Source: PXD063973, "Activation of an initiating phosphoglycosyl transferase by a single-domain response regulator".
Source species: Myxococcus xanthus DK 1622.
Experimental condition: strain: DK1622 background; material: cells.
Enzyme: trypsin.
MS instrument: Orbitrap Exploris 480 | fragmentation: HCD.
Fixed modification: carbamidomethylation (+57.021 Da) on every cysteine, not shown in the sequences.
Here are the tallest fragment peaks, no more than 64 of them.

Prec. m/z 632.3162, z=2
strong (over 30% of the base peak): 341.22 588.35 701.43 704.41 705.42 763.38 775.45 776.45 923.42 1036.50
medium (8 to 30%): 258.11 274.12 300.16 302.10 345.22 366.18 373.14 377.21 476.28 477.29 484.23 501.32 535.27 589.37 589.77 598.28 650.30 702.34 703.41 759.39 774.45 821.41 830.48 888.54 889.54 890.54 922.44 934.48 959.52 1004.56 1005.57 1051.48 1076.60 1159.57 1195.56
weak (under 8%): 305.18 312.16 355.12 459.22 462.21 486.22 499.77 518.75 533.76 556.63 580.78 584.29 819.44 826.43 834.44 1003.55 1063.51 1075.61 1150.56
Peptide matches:
- NLLCLDTEASK (high)
Modifications: only the fixed ones
Chemical formula: C52H90N14O20S
Matched intensity: 25%
Cleavages seen: 6 of 10
Protein: Non-ribosomal peptide synthetase/polyketide synthase (MXAN_3779, Q1D5W2)
Location: 10340-10350
Protein's organism: Myxococcus xanthus
Observed mass: 1262.618 Da
Assigned peaks: y8 (923.42), y9 (1036.50), y7 (763.38), b3 (341.22), y6 (650.30), y5 (535.27), b4-17 (484.23), y3 (305.18), y8(2+) (462.21), y9(2+) (518.75)
Probably co-isolated: DLHDKLTNEEISGVLGR (3+, m/z 632.67): y3 (345.22), b3 (366.18), y5 (501.32), y6 (588.35), y7 (701.43), y8 (830.48), y9 (959.52), b10 (1195.56)